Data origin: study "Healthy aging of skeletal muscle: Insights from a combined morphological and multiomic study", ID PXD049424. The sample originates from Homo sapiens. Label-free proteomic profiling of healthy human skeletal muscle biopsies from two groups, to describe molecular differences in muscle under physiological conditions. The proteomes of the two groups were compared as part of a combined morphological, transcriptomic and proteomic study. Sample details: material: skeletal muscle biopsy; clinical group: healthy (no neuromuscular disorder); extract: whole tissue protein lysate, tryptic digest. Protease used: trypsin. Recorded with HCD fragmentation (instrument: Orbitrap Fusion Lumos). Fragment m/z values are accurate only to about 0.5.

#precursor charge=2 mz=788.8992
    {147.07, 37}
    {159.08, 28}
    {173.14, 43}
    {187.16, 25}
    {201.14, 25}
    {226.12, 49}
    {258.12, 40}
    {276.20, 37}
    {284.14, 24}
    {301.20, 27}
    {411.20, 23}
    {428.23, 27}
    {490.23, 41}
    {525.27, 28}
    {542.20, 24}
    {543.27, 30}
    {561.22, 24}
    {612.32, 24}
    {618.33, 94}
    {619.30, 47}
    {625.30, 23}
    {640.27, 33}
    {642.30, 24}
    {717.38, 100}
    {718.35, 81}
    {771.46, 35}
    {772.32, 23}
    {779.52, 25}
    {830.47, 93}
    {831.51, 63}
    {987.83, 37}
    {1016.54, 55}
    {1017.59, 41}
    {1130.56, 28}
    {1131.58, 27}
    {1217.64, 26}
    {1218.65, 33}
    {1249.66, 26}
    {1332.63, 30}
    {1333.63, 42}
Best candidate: GSVDSN[Deamidated]WIVGATLEK 60%; else GSVDSNWIVGATLEK as its M+1 isotope 10%
Peak identities under the best match:
    {147.07, 37} y_1
    {159.08, 28} imm(W)
    {173.14, 43} ?
    {187.16, 25} ?
    {201.14, 25} ?
    {226.12, 49} b_3-H2O
    {258.12, 40} y_2-H2O
    {276.20, 37} y_2
    {284.14, 24} ?
    {301.20, 27} ?
    {411.20, 23} ?
    {428.23, 27} b_5-H2O
    {490.23, 41} y_4
    {525.27, 28} ?
    {542.20, 24} ?
    {543.27, 30} b_6-H2O or y_5-H2O
    {561.22, 24} b_6 or y_5
    {612.32, 24} ?
    {618.33, 94} y_6
    {619.30, 47} y_6 isotope
    {625.30, 23} ?
    {640.27, 33} ?
    {642.30, 24} ?
    {717.38, 100} y_7
    {718.35, 81} ?
    {771.46, 35} ?
    {772.32, 23} ?
    {779.52, 25} ?
    {830.47, 93} y_8
    {831.51, 63} y_8 isotope
    {987.83, 37} ?
    {1016.54, 55} y_9
    {1017.59, 41} y_9 isotope
    {1130.56, 28} ?
    {1131.58, 27} y_10
    {1217.64, 26} ?
    {1218.65, 33} y_11
    {1249.66, 26} ?
    {1332.63, 30} ?
    {1333.63, 42} y_12